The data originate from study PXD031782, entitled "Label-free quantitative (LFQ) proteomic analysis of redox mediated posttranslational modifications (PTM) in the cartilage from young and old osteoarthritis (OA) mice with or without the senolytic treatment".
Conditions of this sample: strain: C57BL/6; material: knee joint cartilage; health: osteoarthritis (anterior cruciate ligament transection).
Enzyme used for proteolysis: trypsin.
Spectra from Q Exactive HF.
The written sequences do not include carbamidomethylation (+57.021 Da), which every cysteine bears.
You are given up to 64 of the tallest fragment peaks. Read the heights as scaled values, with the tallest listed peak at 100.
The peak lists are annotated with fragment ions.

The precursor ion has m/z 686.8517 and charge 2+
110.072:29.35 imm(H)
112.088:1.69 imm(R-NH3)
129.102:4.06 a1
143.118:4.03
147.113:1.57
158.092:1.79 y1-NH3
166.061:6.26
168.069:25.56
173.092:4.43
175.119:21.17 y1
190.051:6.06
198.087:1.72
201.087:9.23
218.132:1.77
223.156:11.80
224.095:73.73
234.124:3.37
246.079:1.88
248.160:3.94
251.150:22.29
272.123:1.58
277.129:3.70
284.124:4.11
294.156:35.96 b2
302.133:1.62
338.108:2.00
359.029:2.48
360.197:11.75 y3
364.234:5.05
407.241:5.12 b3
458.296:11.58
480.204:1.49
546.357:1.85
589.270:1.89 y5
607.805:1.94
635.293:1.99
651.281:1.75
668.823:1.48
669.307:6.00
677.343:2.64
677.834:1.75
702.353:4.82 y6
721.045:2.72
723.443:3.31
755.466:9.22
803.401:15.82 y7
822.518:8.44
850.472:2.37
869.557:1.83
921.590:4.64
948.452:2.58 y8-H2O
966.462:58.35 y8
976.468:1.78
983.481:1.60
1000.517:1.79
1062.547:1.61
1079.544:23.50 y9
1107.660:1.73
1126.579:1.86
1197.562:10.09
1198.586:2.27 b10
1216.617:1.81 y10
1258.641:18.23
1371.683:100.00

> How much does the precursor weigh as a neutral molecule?
Evaluating 2 × (m/z − 1.00728) gives 1371.689 Da.

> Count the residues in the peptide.
The peptide has 11 residues.

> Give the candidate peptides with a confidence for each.
[Carbamyl]-IHLYTLNDNAR (prob. 0.85)

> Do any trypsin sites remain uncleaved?
None.

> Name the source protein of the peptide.
Fibronectin (Fn1, P11276), residues 1971 to 1981.